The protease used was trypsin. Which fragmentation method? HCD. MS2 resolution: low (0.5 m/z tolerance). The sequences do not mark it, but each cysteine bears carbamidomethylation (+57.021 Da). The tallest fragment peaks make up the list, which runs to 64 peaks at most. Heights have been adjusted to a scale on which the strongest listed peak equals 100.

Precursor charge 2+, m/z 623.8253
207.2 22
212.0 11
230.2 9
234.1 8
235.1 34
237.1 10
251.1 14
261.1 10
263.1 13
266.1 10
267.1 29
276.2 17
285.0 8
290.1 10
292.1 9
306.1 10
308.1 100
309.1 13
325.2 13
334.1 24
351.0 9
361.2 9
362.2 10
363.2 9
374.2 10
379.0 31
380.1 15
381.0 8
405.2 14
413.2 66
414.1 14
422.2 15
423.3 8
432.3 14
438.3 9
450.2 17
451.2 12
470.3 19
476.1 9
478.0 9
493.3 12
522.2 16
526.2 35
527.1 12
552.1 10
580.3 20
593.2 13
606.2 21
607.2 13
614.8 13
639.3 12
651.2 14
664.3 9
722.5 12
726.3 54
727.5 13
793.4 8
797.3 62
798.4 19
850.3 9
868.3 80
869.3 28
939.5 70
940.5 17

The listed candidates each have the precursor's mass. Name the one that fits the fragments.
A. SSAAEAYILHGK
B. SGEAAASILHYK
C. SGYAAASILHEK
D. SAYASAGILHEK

C.

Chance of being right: 99%
Peak labels: 276.2 (y2), 290.1 (b3-H2O), 308.1 (b3), 361.2 (b4-H2O), 379.0 (b4), 413.2 (y3), 414.1 (y3 isotope), 422.2 (a5), 450.2 (b5), 470.3 (y9++), 526.2 (y4), 527.1 (y4 isotope), 580.3 (y11++ or a7), 614.8 (parent-H2O++), 639.3 (y5), 726.3 (y6), 727.5 (y6 isotope), 797.3 (y7), 798.4 (y7 isotope), 868.3 (y8), 869.3 (y8 isotope), 939.5 (y9), 940.5 (y9 isotope)